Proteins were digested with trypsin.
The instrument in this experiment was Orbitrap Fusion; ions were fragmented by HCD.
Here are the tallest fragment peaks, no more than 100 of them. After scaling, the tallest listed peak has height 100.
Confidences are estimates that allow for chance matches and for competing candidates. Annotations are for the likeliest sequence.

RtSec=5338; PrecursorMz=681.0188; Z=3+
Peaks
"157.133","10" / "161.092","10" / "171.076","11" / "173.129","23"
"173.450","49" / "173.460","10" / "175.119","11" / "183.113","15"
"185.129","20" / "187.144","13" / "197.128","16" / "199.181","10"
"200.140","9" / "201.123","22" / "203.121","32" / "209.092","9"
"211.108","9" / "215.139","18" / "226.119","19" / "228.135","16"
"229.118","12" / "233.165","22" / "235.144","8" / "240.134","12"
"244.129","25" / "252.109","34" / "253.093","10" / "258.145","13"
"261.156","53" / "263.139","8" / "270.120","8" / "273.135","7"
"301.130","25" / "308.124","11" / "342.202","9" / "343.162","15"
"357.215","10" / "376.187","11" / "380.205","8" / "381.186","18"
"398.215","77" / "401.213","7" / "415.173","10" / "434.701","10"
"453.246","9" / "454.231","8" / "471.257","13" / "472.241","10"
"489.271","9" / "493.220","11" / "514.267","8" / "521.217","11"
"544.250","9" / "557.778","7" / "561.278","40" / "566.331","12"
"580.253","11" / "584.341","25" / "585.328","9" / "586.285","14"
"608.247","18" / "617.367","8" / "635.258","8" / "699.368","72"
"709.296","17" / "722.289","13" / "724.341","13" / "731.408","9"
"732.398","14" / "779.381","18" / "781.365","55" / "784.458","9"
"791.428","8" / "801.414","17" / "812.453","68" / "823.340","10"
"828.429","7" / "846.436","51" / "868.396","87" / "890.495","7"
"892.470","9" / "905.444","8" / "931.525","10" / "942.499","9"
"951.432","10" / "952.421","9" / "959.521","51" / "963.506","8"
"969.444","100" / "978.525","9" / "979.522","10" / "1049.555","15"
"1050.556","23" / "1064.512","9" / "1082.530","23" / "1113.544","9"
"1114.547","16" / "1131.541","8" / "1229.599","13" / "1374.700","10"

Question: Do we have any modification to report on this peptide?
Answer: Negative.

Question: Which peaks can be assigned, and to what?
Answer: 187.144 (int LT-28) | 197.128 (int LT-18) | 200.140 (a2) | 201.123 (int ID-28) | 211.108 (b2-17) | 215.139 (int LT) | 228.135 (b2) | 229.118 (int ID) | 244.129 (y2-17) | 252.109 (int HN) | 261.156 (y2) | 273.135 (int YH-28) | 301.130 (int YH) | 308.124 (int SGY) | 342.202 (int IDI) | 343.162 (b3) | 357.215 (int DKI) | 376.187 (int DIF) | 380.205 (y3-18) | 381.186 (y3-17) | 398.215 (y3) | 415.173 (int YHN) | 434.701 (y7(2+)) | 453.246 (b4-18) | 454.231 (b4-17) | 471.257 (b4) | 472.241 (int DKID) | 489.271 (int IDIF) | 521.217 (int GYYH) | 544.250 (y4-17) | 561.278 (y4) | 566.331 (b5-18) | 584.341 (b5) | 699.368 (b6) | 724.341 (y5) | 781.365 (y6) | 784.458 (a7) | 812.453 (b7) | 868.396 (y7) | 931.525 (a8) | 942.499 (b8-17) | 951.432 (y8-18) | 952.421 (y8-17) | 959.521 (b8) | 969.444 (y8) | 1064.512 (y9-18) | 1082.530 (y9) | 1229.599 (y10)

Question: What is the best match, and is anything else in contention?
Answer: {"INDKIDIFLTSGYYHNK": 0.99}

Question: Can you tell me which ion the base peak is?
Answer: That's y8 at m/z 969.444, in other words the last 8 residues (TSGYYHNK), charge 1+.

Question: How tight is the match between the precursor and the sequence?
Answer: m/z (calc) = 681.0178; error = +1.4 ppm.